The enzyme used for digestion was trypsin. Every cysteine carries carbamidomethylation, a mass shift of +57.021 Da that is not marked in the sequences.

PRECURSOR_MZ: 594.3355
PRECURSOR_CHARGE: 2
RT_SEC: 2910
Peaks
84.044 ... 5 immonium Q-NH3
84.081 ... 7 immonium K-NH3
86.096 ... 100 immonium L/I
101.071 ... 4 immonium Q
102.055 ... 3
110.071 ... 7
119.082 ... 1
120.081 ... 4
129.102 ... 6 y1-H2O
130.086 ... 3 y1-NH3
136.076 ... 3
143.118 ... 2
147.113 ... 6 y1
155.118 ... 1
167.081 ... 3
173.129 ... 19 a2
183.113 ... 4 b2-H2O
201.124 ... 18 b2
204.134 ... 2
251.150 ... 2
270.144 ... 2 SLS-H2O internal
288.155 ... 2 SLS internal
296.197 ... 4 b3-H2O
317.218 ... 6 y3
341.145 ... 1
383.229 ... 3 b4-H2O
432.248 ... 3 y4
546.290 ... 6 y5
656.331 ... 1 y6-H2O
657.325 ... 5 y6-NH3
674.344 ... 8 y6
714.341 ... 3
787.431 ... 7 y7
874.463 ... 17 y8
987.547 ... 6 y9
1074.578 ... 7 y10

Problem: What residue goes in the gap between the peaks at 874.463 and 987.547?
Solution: Taking the difference yields 113.084, in agreement with leucine or isoleucine (L/I), residue mass 113.084.

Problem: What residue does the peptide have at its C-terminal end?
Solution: Residue: lysine (K).

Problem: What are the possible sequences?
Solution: ISLSLQNDGLK
How sure: 99%
Alternatives: none in contention

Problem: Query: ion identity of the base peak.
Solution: At m/z 86.096 the ion is immonium L/I, which denotes the immonium ion of leucine or isoleucine.